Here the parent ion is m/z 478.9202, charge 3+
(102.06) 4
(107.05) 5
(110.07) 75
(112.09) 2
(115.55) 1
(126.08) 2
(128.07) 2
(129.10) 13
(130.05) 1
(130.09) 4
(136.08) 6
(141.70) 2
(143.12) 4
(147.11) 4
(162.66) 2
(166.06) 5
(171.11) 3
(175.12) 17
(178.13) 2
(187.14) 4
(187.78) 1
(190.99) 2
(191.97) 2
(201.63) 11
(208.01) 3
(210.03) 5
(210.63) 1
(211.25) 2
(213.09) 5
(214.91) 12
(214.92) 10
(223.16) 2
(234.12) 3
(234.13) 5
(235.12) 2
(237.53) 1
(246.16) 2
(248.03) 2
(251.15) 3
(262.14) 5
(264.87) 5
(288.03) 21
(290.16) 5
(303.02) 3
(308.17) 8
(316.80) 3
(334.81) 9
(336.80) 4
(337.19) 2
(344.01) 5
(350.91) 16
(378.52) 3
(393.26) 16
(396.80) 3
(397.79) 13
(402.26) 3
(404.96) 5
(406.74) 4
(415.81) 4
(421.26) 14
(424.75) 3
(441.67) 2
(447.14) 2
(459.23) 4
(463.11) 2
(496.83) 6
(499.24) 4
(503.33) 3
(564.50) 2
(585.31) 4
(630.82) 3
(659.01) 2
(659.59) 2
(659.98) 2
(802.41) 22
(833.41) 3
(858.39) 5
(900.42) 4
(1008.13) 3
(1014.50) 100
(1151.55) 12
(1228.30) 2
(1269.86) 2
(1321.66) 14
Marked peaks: 175.12 -> y1; 402.26 -> y3; 201.63 -> y3(2+); 337.19 -> y6(2+); 802.41 -> y7; 459.23 -> y8(2+); 1014.50 -> y9; 1151.55 -> y10; 1321.66 -> y12; 171.11 -> b2; 421.26 -> b4; 833.41 -> b8; 630.82 -> b12(2+); 585.31 -> y5-17; 900.42 -> y8-17; 499.24 -> y9-17(2+); 143.12 -> a2; 393.26 -> a4; 213.09 -> internal PD; 223.16 -> internal IH-28; 235.12 -> internal HP; 251.15 -> internal IH; 308.17 -> internal GIH; 102.06 -> imm(E); 110.07 -> imm(H); 112.09 -> imm(R-17)
Best candidate: LGIHPDEAAEARR [0.99]
Chemical formula: C60H99N21O20
Backbone bonds with an ion: 10 of 12
From protein: Polyribonucleotide nucleotidyltransferase (pnp, P72659)
Observed mass: 1433.739 Da
Stretches of unproven order: A9-E10, A11-R12

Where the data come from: Sample source (organism): Synechocystis sp. PCC 6803. The digest was prepared with trypsin. The mass spectrometer used for acquisition was Q Exactive HF. The software merged each recognised isotope cluster into one peak at charge 1.